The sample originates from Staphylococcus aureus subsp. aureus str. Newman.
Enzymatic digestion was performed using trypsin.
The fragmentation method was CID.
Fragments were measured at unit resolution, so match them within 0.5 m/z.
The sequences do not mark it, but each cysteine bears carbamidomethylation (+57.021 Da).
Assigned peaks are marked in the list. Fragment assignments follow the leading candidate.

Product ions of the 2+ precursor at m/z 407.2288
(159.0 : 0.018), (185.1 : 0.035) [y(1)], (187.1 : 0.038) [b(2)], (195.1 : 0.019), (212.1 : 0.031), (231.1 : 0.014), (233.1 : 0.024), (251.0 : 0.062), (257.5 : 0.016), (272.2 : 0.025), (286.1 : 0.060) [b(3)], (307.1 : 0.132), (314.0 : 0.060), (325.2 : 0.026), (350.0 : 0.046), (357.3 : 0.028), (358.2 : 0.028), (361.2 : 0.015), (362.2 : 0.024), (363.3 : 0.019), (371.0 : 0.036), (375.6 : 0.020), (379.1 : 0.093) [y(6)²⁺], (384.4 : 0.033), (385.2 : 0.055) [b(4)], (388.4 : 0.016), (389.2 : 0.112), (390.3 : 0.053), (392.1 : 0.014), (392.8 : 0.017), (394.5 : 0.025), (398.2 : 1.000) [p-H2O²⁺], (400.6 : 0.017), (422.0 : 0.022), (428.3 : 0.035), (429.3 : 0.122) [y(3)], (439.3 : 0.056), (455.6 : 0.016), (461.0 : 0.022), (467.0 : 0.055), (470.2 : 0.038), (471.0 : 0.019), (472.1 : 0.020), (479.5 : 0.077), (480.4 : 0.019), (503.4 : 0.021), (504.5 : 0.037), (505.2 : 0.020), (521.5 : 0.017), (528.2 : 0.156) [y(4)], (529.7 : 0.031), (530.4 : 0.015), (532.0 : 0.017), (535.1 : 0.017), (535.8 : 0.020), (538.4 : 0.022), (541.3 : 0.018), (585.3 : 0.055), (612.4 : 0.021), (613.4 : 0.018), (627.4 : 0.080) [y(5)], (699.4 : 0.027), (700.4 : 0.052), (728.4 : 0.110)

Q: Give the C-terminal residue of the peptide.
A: Residue: arginine (R).

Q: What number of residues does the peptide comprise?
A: 7 amino acid residues.

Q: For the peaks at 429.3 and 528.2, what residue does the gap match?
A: The gap amounts to 98.9; the matching residue is valine (V) at residue mass 99.1.

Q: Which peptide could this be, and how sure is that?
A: GEVVFPR[Label:13C(6)15N(4)]
Conf.: confident
Competing matches: n/a

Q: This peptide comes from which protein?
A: Methylenetetrahydrofolate--tRNA-(uracil-5-)-methyltransferase TrmFO (trmFO, A6QGF1), residues 367 to 373.

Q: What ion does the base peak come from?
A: The peak at m/z 398.2 is assigned to p-H2O²⁺, which represents the whole peptide after loss of water.

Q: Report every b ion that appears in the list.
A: b2, b3 and b4.